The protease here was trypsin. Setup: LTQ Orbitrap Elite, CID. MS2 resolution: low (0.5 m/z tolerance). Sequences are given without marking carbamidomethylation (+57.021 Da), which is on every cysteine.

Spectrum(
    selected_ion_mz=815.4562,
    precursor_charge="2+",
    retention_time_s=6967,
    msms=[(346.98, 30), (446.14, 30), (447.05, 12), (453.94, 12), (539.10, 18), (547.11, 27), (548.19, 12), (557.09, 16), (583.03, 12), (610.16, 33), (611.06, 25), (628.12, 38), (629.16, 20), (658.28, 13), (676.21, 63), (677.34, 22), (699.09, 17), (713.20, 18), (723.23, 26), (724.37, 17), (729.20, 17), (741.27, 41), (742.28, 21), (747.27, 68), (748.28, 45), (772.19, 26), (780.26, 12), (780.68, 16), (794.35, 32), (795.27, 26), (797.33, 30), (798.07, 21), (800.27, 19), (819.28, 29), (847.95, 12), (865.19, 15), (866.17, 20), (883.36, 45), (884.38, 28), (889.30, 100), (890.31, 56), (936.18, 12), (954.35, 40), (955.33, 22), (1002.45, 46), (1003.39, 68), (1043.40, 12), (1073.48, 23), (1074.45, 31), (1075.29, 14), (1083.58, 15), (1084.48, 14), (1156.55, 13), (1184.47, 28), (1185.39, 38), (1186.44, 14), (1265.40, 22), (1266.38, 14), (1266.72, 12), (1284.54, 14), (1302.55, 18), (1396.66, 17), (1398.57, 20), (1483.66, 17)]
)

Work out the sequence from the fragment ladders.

Precursor: m/z 815.4562; charge: 2+; neutral mass: 1628.898 Da.

y ions in order from the C-terminus, measured from water plus a proton (19.018):
y(n) 346.98: +327.96 = residues left unassigned
y(n) 446.14: +99.16 = V
y(n) 547.11: +100.97 = T
y(n) 676.21: +129.10 = E
y(n) 747.27: +71.06 = A
y(n) 889.30: +142.03 = possibly A + A
y(n) 1002.45: +113.15 = L/I
y(n) 1073.48: +71.03 = A
From the final y ion to the whole peptide (MH+): 556.43 = residues left unassigned

The b-ion series, read from the N-terminus, with a start of 1.007 (one proton):
b(n) 557.09: +556.08 = residues left unassigned
b(n) 628.12: +71.03 = A
b(n) 741.27: +113.15 = L/I
b(n) 883.36: +142.09 = possibly A + A
b(n) 954.35: +70.99 = A
b(n) 1184.47: +230.12 = a gap that fits D + D, or E + T, or M + V (order open)
b(n) 1396.66: +212.19 = a gap that fits D + P, or L/I + V (order open)
b(n) 1483.66: +87.00 = S
From the final b ion to the whole peptide (MH+ minus water): 128.23 = K/Q

Between the cleavages of b 1396.66 and y 346.98, by the precursor mass: 112.73 = L/I

These steps get as far as <556.08>AL<142.09>AETVLS(K/Q), leaving the gaps open. Any L could be I.

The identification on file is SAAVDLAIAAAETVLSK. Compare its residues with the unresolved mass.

SAAVDL weighs 556.286, for the gap of 556.08.
AA weighs 142.074, for the gap of 142.09.
The peptide's calculated mass is 1628.899 Da.

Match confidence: 0.99
What each peak is: 346.98 is y3; 446.14 is y4; 547.11 is y5; 676.21 is y6; 747.27 is y7; 889.30 is y9; 1002.45 is y10; 1073.48 is y11; 557.09 is b6; 628.12 is b7; 741.27 is b8; 883.36 is b10; 954.35 is b11; 1184.47 is b13; 1396.66 is b15; 1483.66 is b16; 658.28 is y6-H2O; 800.27 is y8-H2O; 1284.54 is y13-NH3; 539.10 is b6-H2O; 610.16 is b7-H2O; 723.23 is b8-H2O; 794.35 is b9-H2O; 447.05 is y4 isotope; 548.19 is y5 isotope; 629.16 is b7 isotope; 677.34 is y6 isotope; 742.28 is b8 isotope; 884.38 is b10 isotope; 890.31 is y9 isotope; 955.33 is b11 isotope